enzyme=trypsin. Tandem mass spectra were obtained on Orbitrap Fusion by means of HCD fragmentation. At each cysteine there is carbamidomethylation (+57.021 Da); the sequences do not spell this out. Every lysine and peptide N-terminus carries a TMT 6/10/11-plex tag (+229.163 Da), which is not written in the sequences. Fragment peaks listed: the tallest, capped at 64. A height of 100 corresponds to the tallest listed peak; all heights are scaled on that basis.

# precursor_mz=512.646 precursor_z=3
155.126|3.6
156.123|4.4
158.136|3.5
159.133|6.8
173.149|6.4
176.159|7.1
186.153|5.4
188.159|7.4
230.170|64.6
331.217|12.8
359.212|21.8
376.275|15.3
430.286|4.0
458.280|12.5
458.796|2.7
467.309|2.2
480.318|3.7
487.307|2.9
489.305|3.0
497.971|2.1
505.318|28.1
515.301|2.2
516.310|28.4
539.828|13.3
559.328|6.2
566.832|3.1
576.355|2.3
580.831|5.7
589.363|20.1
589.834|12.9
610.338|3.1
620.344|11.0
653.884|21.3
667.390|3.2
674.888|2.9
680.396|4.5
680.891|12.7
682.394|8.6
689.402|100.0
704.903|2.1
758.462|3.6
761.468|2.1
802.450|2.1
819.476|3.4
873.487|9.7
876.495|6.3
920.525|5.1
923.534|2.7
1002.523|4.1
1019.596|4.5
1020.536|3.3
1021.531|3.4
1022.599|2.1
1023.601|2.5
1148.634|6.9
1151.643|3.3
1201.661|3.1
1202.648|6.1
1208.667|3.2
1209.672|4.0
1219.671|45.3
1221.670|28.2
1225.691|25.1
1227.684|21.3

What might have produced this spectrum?
EVTKDEK
Confidence: almost certain, 99%

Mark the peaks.
230.170 → intact tag
331.217 → a1
359.212 → b1
376.275 → y1
430.286 → a2
458.280 → b2
458.796 → b4^2
487.307 → y2-H2O
489.305 → y4^2
505.318 → y2
516.310 → b5^2
539.828 → y5^2
559.328 → b3
580.831 → b6^2
589.363 → y6^2
620.344 → y3